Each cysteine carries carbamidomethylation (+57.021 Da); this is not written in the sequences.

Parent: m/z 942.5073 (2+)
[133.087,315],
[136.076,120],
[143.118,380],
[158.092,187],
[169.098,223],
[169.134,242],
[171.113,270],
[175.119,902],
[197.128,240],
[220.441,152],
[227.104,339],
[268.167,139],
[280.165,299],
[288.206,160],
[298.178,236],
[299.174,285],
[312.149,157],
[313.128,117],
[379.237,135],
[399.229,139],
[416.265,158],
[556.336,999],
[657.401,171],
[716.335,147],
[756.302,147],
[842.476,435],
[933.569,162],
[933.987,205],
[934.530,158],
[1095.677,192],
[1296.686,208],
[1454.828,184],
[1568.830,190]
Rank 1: GLQNSASDLRGQLQQLR 0.99
Theoretical neutral mass: 1882.9973 Da; Precursor error: +1.4 ppm; Explained intensity: 58%; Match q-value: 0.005; Taxon: Mus musculus
Peak assignments: 143.118 a2; 158.092 y1-NH3; 171.113 b2; 175.119 y1; 288.206 y2; 299.174 b3; 399.229 y3-NH3; 416.265 y3; 556.336 y9++; 657.401 y5; 756.302 b8-NH3; 842.476 y7; 933.987 precursor-NH3++; 1296.686 y11-NH3; 1568.830 y14-NH3

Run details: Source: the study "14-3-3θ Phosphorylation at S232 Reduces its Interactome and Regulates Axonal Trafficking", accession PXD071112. The sample originates from Mus musculus. The protease here was trypsin. Instrument = LTQ Orbitrap Velos; fragmentation = HCD.